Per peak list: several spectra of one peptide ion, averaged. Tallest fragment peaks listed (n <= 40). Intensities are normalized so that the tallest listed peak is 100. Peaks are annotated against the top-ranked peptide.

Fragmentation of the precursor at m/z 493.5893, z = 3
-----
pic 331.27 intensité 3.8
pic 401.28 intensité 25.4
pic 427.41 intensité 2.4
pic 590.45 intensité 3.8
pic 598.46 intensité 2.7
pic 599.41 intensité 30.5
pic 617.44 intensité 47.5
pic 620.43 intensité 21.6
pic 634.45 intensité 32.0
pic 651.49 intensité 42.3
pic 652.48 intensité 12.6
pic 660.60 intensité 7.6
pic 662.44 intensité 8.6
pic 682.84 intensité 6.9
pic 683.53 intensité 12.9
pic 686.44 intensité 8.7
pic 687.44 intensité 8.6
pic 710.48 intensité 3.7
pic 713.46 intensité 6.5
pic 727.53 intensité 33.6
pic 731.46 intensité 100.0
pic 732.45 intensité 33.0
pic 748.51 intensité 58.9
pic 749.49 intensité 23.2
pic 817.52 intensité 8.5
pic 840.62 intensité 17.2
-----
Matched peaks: y5 651.49, y6 748.51, b3 401.28, b5 617.44, b6 731.46, y5-NH3 634.45, b5-H2O 599.41, b6-H2O 713.46, y5+i 652.48, b6+i 732.45, y6+i 749.49
Leading candidate: RLMDTNPNSFRK
Confidence in the match: 90%
Other possibilities: n/a
Molecular formula: C62H103N21O19S; Explained intensity: 73%; Order not fixed by the main ion series: R1-M3, D4-T5, N8-K12

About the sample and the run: In terms of species, the sample is from Zea mays. Precursors were fragmented using HCD. Low-resolution MS/MS; allow 0.5 m/z on fragment masses.